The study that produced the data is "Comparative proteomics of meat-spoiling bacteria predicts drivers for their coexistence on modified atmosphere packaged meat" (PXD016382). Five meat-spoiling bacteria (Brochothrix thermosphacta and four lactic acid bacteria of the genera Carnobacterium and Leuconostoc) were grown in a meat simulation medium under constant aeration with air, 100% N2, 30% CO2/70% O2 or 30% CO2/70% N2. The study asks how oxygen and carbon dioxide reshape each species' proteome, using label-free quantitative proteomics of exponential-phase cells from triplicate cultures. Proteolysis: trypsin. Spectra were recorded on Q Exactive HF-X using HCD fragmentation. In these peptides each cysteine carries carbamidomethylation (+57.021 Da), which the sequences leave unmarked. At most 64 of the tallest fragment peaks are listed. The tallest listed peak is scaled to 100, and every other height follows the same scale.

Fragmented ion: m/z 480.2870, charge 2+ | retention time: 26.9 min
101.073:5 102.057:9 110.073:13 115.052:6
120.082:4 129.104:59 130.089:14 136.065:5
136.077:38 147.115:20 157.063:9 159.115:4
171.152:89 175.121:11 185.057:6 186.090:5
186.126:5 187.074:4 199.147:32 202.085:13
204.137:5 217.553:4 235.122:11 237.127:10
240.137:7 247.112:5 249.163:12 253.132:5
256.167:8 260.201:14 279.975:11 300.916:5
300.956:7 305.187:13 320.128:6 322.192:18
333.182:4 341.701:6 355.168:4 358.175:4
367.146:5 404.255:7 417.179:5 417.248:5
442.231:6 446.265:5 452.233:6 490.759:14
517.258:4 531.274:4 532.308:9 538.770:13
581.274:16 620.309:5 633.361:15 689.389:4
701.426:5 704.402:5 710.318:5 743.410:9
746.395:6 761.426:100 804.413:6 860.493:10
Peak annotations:
147.12  y1 +K
305.19  y3 +GT
404.26  y4 +V
532.31  y6 +GA
633.36  y7 +T
704.40  y8 +A
761.43  y9 +G
860.49  y10 +V
199.15  b2 +VV
256.17  b3 +G
129.10  y1-H2O
130.09  y1-NH3
743.41  y9-H2O
171.15  a2
Candidate sequences:
1) VVGATGAVGTK | 99%
Modified residues: none
Molecular formula: C41H74N12O14
Calculated monoisotopic mass: 958.5447 Da
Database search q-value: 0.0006
Protein: Aspartate-semialdehyde dehydrogenase (asd, A0AAW9JXM8)
Residues: 8-18
Species: Carnobacterium maltaromaticum
Neutral mass: 958.559 Da
Specificity: one end was not made by the enzyme